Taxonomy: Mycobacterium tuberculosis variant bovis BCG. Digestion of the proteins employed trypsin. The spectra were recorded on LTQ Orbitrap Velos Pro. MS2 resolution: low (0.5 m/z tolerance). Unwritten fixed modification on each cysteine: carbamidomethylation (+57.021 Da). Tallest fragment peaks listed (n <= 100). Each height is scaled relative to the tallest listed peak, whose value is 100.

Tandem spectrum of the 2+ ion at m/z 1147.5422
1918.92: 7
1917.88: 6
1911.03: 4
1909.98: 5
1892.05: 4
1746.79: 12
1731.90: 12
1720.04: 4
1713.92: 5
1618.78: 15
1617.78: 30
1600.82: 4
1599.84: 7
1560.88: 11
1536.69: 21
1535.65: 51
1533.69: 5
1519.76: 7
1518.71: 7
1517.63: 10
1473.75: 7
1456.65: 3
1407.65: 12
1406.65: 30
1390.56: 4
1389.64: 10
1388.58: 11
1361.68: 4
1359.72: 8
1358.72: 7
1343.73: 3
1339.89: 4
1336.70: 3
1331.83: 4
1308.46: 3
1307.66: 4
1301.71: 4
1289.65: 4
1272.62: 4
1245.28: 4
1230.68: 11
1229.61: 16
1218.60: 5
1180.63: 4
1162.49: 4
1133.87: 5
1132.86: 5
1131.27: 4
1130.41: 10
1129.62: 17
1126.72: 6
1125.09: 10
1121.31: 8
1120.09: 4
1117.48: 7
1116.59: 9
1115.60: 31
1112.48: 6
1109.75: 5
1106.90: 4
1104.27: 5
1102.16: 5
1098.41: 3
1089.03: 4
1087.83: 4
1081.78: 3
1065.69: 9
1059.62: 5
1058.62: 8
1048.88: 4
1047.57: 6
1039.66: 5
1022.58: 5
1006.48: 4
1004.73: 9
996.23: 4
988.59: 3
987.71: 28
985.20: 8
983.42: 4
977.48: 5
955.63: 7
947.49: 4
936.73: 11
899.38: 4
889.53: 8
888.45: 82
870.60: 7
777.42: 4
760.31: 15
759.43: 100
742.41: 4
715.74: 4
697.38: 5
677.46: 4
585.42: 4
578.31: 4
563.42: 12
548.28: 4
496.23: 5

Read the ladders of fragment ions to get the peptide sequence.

With a charge of 2+, the precursor at m/z 1147.5422 amounts to 2293.070 Da as a neutral molecule.

y series read C-terminus first; origin at water plus a proton (19.018):
y? 563.42: +544.40 = a stretch of undetermined residues
y? 759.43: +196.01 = a mass that would fit P + V
y? 888.45: +129.02 = E
y? 987.71: +99.26 = V
y? 1058.62: +70.91 = A
y? 1115.60: +56.98 = G
y? 1229.61: +114.01 = N
y? 1358.72: +129.11 = E
y? 1473.75: +115.03 = D
y? 1560.88: +87.13 = S
y? 1617.78: +56.90 = G
y? 1746.79: +129.01 = E
y? 1909.98: +163.19 = Y
Spacing between the final y ion and MH+: 384.10 = a stretch of undetermined residues

For the b series, read from the N-terminus and start from a proton (1.007):
b? 548.28: +547.27 = a stretch of undetermined residues
b? 677.46: +129.18 = E
b? 1307.66: +630.20 = a stretch of undetermined residues
b? 1406.65: +98.99 = V
b? 1535.65: +129.00 = E
b? 1731.90: +196.25 = a mass that would fit P + V
b? 1917.88: +185.98 = W
Step from the final b ion to the whole peptide (MH+ - H2O): 358.19 = a stretch of undetermined residues

These steps get as far as [gap 384.10]YEGSDENGAVE[gap 196.25]W[gap 358.19], leaving the gaps open.

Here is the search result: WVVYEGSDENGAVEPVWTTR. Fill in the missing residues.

Gap 384.10 -> WVV (384.216)
Gap 196.25 -> PV (196.121)
Gap 358.19 -> TTR (358.196)
The peptide's calculated mass is 2293.065 Da.

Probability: 99%
Peak assignments: 548.28 b(4), 563.42 y(4), 677.46 b(5), 742.41 y(6)-NH3, 759.43 y(6), 760.31 y(6)+i, 888.45 y(7), 889.53 y(7)+i, 987.71 y(8), 988.59 y(8)+i, 1047.57 b(9)-H2O, 1058.62 y(9), 1059.62 y(9)+i, 1115.60 y(10), 1116.59 y(10)+i, 1162.49 b(10)-NH3, 1218.60 b(11)-H2O, 1229.61 y(11), 1230.68 y(11)+i, 1289.65 b(12)-H2O, 1307.66 b(12), 1308.46 b(12)+i, 1358.72 y(12), 1388.58 b(13)-H2O, 1406.65 b(13), 1407.65 b(13)+i, 1456.65 y(13)-NH3, 1473.75 y(13), 1517.63 b(14)-H2O, 1535.65 b(14), 1536.69 b(14)+i, 1560.88 y(14), 1599.84 y(15)-H2O, 1617.78 y(15), 1618.78 y(15)+i, 1731.90 b(16), 1746.79 y(16), 1909.98 y(17), 1911.03 y(17)+i, 1917.88 b(17), 1918.92 b(17)+i